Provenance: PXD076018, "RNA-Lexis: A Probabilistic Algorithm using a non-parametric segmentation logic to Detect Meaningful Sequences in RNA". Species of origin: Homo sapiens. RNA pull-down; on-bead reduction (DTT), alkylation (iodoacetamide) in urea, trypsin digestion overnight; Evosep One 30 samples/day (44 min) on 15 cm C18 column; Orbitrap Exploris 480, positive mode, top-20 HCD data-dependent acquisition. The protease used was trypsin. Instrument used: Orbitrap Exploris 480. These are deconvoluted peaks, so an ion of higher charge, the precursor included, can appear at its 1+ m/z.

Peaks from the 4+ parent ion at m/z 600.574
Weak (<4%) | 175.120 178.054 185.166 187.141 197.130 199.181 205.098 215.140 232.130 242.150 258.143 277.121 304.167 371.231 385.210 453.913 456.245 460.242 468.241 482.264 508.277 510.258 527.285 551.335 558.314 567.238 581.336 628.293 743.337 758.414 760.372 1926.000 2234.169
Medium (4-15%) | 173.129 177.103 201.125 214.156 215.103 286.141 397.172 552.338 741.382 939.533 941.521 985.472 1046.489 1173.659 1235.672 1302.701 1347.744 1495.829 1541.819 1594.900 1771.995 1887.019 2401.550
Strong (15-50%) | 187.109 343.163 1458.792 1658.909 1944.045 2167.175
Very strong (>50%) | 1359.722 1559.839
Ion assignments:
1559.839 → y13
1359.722 → y11
1658.909 → y14
1458.792 → y12
187.109 → a2
1944.045 → y17
2167.175 → y19-H2O
343.163 → b3
215.103 → b2
286.141 → int. IGD
1173.659 → y9
1771.995 → y15
1302.701 → y10
173.129 → int. VT-CO
1541.819 → y13-H2O
201.125 → int. VT
214.156 → int. QI-CO
741.382 → b7
1887.019 → y16
175.120 → y1
385.210 → int. GDIV
628.293 → b6
456.245 → b4
242.150 → int. QI
453.913 → y11³⁺
Rank 1: DVQIGDIVTVGEC[Carbamidomethyl]RPLSK[Carbamidomethyl]TVR
Confidence: moderate, 65%
Precursor neutral mass: 2398.267 Da